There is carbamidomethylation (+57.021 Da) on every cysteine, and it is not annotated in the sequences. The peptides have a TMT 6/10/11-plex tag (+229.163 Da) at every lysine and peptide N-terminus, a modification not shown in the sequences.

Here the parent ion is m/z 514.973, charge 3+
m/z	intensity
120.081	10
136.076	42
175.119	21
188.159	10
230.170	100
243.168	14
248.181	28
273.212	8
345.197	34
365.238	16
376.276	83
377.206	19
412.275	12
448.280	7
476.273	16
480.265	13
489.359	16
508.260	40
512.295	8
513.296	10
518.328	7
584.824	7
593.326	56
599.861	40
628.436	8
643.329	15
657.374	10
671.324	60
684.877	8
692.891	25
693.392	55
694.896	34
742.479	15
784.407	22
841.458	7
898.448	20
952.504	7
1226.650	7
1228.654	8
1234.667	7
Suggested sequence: DYYINIRK
Confidence: 99%
Close rivals: n/a
Elemental formula: C66[13C]8H117N15[15N]2O18
Calculated mass: 1541.8972 Da
Matched intensity: 54%
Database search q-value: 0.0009
Measured neutral mass: 1541.897 Da
Interpreted peaks:
136.076  imm. Y
230.170  whole tag
345.197  b_1
376.276  y_1
480.265  a_2
508.260  b_2
518.328  y_6(2+)
599.861  y_7(2+)
628.436  y_3-NH3
643.329  a_3
671.324  b_3
742.479  y_4-NH3
784.407  b_4
898.448  b_5

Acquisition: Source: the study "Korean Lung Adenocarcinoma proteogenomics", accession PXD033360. Sample species: Homo sapiens. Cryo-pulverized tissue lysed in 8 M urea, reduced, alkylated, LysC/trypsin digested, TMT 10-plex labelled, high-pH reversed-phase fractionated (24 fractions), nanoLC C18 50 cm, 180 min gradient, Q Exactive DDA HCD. Conditions of this sample: material: lung tissue; clinical group: never-smoker lung adenocarcinoma without EGFR or ALK alteration; extract: tryptic peptides, high-pH reversed-phase fraction, global proteome; fraction: 12. Cleavage enzyme: trypsin. Instrument: Q Exactive; fragmentation: HCD.